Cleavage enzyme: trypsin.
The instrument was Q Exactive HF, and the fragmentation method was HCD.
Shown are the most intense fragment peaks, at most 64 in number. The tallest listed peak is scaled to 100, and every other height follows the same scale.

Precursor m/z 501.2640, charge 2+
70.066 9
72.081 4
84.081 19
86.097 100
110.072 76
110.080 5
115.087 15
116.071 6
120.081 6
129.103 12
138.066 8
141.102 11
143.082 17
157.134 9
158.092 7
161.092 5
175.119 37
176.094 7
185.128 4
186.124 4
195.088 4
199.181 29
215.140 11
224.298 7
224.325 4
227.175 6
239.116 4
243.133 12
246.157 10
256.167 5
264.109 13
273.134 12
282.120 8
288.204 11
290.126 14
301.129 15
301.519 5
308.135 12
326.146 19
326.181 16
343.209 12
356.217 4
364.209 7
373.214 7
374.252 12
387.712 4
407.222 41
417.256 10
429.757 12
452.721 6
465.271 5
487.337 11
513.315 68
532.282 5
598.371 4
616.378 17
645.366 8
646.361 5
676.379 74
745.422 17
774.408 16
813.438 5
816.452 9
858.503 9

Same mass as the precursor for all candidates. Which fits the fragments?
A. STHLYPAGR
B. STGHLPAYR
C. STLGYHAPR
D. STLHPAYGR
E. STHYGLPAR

The answer is E. b and y ion matches: 5 for A, 3 for B, 4 for C, 3 for D and 8 for E.

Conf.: high
Matched peaks:
70.066: imm P
86.097: imm L/I
110.072: imm H
158.092: y1-NH3
161.092: a2
175.119: y1
239.116: internal-TH
246.157: y2
273.134: internal-HY-CO
301.129: internal-HY
308.135: b3-H2O
326.146: b3
326.181: y3-NH3
343.209: y3
407.222: y7(2+)
513.315: y5
676.379: y6
813.438: y7